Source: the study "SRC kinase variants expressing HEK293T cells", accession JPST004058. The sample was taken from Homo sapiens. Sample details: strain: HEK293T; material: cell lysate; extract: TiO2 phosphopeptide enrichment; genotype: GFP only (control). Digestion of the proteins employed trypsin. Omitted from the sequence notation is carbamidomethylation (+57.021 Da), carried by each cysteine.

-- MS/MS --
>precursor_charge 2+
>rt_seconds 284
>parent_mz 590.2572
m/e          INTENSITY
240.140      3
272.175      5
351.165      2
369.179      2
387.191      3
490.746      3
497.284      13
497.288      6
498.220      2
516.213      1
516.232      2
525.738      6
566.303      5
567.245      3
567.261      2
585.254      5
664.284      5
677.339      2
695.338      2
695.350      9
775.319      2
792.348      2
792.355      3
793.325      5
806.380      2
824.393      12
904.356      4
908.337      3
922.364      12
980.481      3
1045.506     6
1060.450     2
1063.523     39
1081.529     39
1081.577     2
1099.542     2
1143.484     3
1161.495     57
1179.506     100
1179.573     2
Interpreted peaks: 272.175 -> y2; 369.179 -> b3-18; 387.191 -> b3; 497.284 -> y4; 498.220 -> b4-18; 516.232 -> b4; 525.738 -> y8^2; 566.303 -> y5-98; 585.254 -> b5-98; 664.284 -> y5; 695.350 -> y6-98; 775.319 -> y6-18; 793.325 -> y6; 824.393 -> y7-98; 904.356 -> y7-18; 908.337 -> b7; 922.364 -> y7; 1179.506 -> p
Leading candidate: EKEES[+79.9663]PQPR (99%)
Modifications: phosphorylation on S5
Formula: C45H75N14O21P
Calculated mass: 1178.4969 Da
Intensity explained: 51%
Bond coverage: 6 of 8
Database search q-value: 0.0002
Source protein: Protein CUSTOS (CUSTOS, Q96C57)
Neutral mass: 1178.500 Da